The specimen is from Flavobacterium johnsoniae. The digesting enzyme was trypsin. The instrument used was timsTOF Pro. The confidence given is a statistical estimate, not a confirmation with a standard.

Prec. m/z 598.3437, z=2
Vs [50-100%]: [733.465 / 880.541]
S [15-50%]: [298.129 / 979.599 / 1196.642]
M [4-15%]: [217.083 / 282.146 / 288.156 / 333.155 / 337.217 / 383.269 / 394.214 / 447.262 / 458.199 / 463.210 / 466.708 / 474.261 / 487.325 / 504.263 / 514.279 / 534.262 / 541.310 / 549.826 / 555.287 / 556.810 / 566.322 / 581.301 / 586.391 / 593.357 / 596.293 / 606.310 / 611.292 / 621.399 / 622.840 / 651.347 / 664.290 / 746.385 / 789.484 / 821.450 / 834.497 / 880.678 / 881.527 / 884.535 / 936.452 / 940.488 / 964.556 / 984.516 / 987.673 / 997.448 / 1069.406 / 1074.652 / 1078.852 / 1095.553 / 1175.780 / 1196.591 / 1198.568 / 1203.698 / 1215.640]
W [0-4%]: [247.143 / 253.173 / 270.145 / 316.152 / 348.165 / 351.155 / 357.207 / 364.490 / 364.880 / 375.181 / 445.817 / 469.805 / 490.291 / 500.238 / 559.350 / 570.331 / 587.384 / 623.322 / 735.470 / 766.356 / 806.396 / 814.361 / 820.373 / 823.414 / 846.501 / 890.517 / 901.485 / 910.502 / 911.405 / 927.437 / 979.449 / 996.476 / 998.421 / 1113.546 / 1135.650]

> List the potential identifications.
DTVFFVNLLK, probability 0.99

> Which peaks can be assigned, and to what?
880.541 -> y7+ | 733.465 -> y6+ | 979.599 -> y8+ | 487.325 -> y4+ | 586.391 -> y5+ | 463.210 -> b4+ | 217.083 -> b2+ | 394.214 -> int. VFF | 288.156 -> a3+ | 316.152 -> b3+ | 823.414 -> b7+

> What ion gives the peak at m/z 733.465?
Ion y6+ is the peak at m/z 733.465: the last 6 residues (FVNLLK), charge 1+.